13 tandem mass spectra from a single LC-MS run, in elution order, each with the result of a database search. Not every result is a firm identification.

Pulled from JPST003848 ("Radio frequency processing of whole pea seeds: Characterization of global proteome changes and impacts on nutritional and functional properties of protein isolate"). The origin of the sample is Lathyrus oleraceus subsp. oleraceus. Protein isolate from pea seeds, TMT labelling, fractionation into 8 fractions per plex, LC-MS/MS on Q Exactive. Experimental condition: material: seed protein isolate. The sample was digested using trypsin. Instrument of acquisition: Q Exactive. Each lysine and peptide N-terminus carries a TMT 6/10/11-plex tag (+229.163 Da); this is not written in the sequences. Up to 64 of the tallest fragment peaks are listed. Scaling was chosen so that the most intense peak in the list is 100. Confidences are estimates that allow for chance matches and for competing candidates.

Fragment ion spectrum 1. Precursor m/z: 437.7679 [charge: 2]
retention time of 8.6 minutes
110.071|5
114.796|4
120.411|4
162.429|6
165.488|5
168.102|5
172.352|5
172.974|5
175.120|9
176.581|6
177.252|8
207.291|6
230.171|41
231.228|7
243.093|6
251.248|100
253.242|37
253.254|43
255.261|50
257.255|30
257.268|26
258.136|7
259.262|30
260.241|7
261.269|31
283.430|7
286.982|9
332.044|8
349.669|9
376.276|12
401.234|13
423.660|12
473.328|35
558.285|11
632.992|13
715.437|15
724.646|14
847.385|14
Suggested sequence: not identified
Observed mass: 873.521 Da

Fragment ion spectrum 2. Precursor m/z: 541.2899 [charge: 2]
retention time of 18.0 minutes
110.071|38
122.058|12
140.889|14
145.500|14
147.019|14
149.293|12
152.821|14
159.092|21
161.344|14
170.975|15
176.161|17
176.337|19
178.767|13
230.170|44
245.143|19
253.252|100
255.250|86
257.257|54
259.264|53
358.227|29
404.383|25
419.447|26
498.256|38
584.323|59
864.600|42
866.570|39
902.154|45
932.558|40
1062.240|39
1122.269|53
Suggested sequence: no peptide assigned
Observed mass: 1080.565 Da

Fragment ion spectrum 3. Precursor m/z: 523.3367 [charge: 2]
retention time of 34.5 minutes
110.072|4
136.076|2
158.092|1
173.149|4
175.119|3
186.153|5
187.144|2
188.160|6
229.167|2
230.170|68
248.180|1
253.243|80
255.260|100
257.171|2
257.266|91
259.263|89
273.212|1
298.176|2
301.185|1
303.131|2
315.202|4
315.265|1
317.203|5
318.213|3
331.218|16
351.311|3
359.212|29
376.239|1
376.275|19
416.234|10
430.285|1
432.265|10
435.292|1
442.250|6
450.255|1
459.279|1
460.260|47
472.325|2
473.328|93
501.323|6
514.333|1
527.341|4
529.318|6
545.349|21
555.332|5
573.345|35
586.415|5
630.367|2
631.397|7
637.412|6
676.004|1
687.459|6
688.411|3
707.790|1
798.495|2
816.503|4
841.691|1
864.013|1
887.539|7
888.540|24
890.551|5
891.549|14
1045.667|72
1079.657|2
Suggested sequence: unassigned
Observed mass: 1044.659 Da

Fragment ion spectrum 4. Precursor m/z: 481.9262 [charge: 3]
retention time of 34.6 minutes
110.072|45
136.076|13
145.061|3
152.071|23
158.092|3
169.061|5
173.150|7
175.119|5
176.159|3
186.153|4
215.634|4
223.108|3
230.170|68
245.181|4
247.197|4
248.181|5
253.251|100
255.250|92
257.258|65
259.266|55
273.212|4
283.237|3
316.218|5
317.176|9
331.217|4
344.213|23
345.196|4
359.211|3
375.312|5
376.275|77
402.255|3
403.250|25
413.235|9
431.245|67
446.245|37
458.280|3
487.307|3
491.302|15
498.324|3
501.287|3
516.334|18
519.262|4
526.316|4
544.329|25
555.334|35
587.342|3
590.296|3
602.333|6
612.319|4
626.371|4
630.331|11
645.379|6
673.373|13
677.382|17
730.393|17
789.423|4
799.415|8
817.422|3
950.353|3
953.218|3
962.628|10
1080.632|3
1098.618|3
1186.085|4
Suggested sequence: TDPSHWDK
Match confidence: fairly high
Competing matches: none found
Precursor mass error: +0.6 ppm | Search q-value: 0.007 | Observed mass: 1442.757 Da
Identified fragments: 376.275 y1, 491.302 y2, 677.382 y3, 331.217 b1, 446.245 b2, 630.331 b4, 612.319 b4-H2O, 602.333 a4, 110.072 immonium H, 230.170 cleaved tag

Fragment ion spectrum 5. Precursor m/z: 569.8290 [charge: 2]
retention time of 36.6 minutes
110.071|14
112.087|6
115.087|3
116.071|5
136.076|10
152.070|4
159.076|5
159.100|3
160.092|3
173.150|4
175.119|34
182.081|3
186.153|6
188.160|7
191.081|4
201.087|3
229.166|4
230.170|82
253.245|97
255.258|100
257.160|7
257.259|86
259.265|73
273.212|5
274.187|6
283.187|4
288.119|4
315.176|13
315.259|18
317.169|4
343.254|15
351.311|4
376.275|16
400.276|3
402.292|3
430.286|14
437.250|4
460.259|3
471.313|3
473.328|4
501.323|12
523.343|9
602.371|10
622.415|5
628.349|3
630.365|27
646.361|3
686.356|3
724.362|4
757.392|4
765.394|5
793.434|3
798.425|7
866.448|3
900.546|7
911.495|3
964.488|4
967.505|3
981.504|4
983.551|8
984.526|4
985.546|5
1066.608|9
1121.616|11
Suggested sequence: unknown
Observed mass: 1137.643 Da

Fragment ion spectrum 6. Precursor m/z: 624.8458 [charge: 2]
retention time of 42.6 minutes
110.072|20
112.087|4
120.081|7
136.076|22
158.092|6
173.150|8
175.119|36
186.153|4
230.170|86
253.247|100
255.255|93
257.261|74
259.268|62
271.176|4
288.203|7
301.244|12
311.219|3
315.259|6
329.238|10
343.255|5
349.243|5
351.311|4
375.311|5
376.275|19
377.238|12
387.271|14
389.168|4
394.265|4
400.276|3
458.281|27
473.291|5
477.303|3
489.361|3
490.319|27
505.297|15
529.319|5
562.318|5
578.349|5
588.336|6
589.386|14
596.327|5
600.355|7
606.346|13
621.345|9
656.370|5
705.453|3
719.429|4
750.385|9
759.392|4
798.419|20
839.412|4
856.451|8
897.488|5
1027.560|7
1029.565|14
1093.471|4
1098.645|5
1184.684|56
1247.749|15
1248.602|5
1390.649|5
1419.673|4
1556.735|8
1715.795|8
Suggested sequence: VAEAM(ox)DVLR
Match confidence: fairly high
Competing matches: none found
Precursor mass error: +1.9 ppm | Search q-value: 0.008 | Observed mass: 1247.677 Da
Identified fragments: 175.119 y1, 288.203 y2, 387.271 y3, 329.238 b1, 400.276 b2, 529.319 b3, 600.355 b4, 158.092 y1-NH3, 271.176 y2-NH3, 656.370 y6-CH4SO, 856.451 y8-CH4SO, 798.419 b6-CH4SO, 897.488 b7-CH4SO, 301.244 a1, 112.087 immonium R-NH3, 230.170 cleaved tag

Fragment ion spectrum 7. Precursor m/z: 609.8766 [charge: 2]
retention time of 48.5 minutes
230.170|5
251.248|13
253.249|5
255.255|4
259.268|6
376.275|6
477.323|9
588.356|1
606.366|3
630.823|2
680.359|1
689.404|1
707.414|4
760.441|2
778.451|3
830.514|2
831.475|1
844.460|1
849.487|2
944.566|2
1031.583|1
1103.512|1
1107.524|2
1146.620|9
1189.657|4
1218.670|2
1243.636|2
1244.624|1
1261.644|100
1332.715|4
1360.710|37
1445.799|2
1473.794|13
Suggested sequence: no confident match
Observed mass: 1217.739 Da
Several fragments fit a peptide of similar m/z: KNEGGSDDVIIAATETK [z=4] - 376.275 y1, 477.323 y2, 606.366 y3, 707.414 y4, 778.451 y5, 830.514 b3, 849.487 y6, 1031.583 b6, 1146.620 b7, 1261.644 b8, 1360.710 b9, 1473.794 b10

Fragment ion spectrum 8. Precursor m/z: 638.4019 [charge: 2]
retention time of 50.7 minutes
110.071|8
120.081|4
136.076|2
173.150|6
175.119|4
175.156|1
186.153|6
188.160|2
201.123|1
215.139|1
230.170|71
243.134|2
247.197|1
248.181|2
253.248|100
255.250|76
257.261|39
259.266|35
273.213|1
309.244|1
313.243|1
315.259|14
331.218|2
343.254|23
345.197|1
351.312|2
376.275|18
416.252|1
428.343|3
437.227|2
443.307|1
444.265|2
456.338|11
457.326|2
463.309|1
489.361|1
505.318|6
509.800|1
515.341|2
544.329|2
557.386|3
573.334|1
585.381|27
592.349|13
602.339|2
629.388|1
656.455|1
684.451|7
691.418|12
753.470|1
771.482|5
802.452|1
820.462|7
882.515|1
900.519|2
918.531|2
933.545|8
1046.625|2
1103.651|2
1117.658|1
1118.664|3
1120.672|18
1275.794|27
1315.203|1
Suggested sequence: LLEVSEK
Match confidence: low
Competing matches: LIEVSEK [low]
Observed mass: 1274.789 Da
Identified fragments (top candidate): 376.275 y1, 505.318 y2, 592.349 y3, 691.418 y4, 820.462 y5, 933.545 y6, 343.254 b1, 456.338 b2, 585.381 b3, 684.451 b4, 771.482 b5, 900.519 b6, 802.452 y5-H2O, 753.470 b5-H2O, 882.515 b6-H2O, 315.259 a1, 428.343 a2, 557.386 a3, 656.455 a4, 629.388 parent-H2O++, 1275.794 parent, 230.170 cleaved tag

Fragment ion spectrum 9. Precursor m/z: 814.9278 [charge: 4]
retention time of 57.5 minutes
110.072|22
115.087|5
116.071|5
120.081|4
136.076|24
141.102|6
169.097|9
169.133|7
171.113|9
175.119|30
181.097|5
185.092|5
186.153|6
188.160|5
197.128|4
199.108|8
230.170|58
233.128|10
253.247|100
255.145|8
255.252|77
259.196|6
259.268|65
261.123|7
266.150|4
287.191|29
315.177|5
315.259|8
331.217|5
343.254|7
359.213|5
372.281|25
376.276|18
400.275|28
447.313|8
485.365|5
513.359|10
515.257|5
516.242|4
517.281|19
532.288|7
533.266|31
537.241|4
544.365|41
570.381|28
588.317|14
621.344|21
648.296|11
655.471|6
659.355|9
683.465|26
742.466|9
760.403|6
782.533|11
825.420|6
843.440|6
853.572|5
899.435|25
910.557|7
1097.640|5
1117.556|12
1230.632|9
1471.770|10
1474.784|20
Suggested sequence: ATDAATTM(ox)PTESNPYVSPAPVPAPTPAK
Match confidence: fairly high
Competing matches: none found
Precursor mass error: +2.5 ppm | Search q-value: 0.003 | Protein match: Cleavage polyadenylation factor subunit fip1 (KIW84_051560, A0A9D4WMP9) | Organism: Pisum sativum | Observed mass: 3255.682 Da
Identified fragments: 376.276 y1, 447.313 y2, 544.365 y3, 742.466 y5, 910.557 y7, 517.281 b3, 588.317 b4, 659.355 b5, 760.403 b6, 843.440 b7-H2O, 136.076 immonium Y, 230.170 cleaved tag

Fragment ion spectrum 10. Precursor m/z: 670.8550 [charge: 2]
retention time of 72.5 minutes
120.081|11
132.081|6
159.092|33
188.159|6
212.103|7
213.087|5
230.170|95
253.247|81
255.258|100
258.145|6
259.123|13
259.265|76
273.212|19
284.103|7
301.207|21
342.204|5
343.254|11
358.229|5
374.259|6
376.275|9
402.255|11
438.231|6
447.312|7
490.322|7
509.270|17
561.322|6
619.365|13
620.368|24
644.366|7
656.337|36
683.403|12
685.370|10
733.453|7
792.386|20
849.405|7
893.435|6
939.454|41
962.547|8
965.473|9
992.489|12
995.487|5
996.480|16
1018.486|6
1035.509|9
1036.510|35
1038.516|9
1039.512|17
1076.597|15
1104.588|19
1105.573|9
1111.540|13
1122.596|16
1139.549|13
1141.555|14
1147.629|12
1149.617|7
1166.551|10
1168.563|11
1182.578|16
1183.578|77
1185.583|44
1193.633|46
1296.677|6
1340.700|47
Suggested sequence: unidentified
Observed mass: 1339.695 Da

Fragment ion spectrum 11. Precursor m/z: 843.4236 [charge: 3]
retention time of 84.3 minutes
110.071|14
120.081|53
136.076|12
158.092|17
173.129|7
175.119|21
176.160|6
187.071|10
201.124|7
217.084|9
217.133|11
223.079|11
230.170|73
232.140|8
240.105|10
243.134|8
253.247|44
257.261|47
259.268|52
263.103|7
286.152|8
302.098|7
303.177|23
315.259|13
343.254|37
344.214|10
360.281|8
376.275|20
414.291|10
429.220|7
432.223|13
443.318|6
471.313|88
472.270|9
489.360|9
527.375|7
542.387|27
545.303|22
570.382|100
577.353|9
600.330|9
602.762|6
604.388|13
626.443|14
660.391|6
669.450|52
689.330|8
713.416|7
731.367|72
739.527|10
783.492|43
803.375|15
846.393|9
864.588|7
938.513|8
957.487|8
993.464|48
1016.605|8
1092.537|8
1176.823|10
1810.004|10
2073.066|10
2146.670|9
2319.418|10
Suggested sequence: unknown
Observed mass: 2527.249 Da

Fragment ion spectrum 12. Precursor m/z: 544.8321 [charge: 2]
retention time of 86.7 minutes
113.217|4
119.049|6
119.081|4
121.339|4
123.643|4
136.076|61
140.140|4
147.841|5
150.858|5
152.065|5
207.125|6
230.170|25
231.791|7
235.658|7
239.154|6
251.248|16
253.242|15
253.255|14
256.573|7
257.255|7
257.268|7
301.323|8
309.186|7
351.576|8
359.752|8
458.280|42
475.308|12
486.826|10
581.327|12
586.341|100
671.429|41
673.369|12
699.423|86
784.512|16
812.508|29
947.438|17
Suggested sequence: unknown
Observed mass: 1087.650 Da

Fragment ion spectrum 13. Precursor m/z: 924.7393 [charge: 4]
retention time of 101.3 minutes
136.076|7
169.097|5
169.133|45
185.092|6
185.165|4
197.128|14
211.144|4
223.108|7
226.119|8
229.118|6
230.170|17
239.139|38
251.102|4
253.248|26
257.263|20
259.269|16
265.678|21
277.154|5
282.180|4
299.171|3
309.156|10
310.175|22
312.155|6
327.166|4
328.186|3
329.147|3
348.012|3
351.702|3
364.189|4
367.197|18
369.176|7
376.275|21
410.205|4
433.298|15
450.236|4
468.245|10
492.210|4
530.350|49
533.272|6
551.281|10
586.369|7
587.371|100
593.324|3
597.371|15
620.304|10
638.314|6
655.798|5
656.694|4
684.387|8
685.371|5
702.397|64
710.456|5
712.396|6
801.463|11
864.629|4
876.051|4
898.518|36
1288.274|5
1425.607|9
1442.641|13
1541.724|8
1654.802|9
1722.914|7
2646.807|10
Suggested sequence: unidentified
Observed mass: 3694.928 Da